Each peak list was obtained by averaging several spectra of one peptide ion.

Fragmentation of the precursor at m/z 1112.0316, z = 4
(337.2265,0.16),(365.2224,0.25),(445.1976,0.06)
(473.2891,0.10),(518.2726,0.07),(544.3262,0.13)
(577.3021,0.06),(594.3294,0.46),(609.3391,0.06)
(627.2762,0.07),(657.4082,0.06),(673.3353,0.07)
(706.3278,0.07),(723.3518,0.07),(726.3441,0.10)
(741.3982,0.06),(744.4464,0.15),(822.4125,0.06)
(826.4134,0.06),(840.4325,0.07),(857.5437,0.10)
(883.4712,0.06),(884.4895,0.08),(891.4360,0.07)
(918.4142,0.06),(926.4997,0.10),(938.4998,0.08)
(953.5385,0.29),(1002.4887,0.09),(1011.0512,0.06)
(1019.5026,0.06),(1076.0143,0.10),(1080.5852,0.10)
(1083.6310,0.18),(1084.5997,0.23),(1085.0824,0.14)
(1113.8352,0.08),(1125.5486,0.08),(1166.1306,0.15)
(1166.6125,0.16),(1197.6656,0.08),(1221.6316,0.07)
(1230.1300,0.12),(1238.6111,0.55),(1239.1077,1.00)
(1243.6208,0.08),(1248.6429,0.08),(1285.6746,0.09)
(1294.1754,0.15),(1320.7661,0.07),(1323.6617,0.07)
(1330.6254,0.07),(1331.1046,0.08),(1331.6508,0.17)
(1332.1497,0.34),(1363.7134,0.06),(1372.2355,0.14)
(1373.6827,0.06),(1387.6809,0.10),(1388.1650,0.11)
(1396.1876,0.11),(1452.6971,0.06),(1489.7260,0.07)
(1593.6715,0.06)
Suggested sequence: VLPDNTQAVIDESSWQWPEVFNWLQTAGNVERHEMYR - 0.60; anything else - 0.40
Assignments:
891.44  y6
1002.49  y16^2+
1076.01  y17^2+
1125.55  y18^2+
1238.61  y20^2+
1331.65  y21^2+
938.50  b9
1166.61  b11
723.35  y12-NH3^2+
822.41  b8-NH3
1452.70  b14-NH3
1239.11  y20^2+ isotope
1332.15  y21^2+ isotope

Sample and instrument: Sample origin: Escherichia coli. Which fragmentation method? HCD.